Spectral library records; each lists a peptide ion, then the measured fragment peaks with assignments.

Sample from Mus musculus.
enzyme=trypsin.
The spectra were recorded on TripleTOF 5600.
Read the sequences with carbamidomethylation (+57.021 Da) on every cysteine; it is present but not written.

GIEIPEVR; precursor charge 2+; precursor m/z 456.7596
mz 991.551 | h 4
mz 862.513 | h 6
mz 853.439 | h 4
mz 742.409 | h 36 | annotation y6
mz 740.348 | h 35
mz 740.317 | h 8
mz 724.411 | h 4 | annotation y6-H2O
mz 674.357 | h 4
mz 613.374 | h 20 | annotation y5
mz 613.343 | h 4
mz 596.328 | h 4 | annotation y5-NH3
mz 588.316 | h 4
mz 577.297 | h 15
mz 577.276 | h 11
mz 559.271 | h 4
mz 548.378 | h 4
mz 548.347 | h 13
mz 529.347 | h 4
mz 501.276 | h 9
mz 500.282 | h 100 | annotation y4
mz 483.262 | h 9 | annotation y4-NH3
mz 483.245 | h 7
mz 475.216 | h 4
mz 462.252 | h 14
mz 435.267 | h 45
mz 430.272 | h 6
mz 413.233 | h 6 | annotation b4
mz 407.289 | h 4
mz 407.268 | h 7
mz 403.234 | h 4 | annotation y3
mz 394.125 | h 17
mz 388.293 | h 6
mz 362.140 | h 7
mz 347.231 | h 7
mz 344.184 | h 6
mz 344.138 | h 7
mz 344.120 | h 4
mz 343.200 | h 4
mz 322.187 | h 38
mz 317.215 | h 4
mz 316.144 | h 4
mz 304.196 | h 11
mz 304.175 | h 51
mz 300.164 | h 12
mz 300.151 | h 36 | annotation b3
mz 298.122 | h 6
mz 279.096 | h 6
mz 276.181 | h 12
mz 274.185 | h 45 | annotation y2
mz 259.152 | h 4
mz 257.159 | h 14 | annotation y2-NH3
mz 243.126 | h 8
mz 234.144 | h 19
mz 233.092 | h 8
mz 231.095 | h 6
mz 227.103 | h 38
mz 216.123 | h 4
mz 215.137 | h 19
mz 209.102 | h 17
mz 199.104 | h 6
mz 197.125 | h 4
mz 175.118 | h 9 | annotation y1
mz 171.111 | h 19 | annotation b2
mz 143.116 | h 37 | annotation a2
Match probability: 99%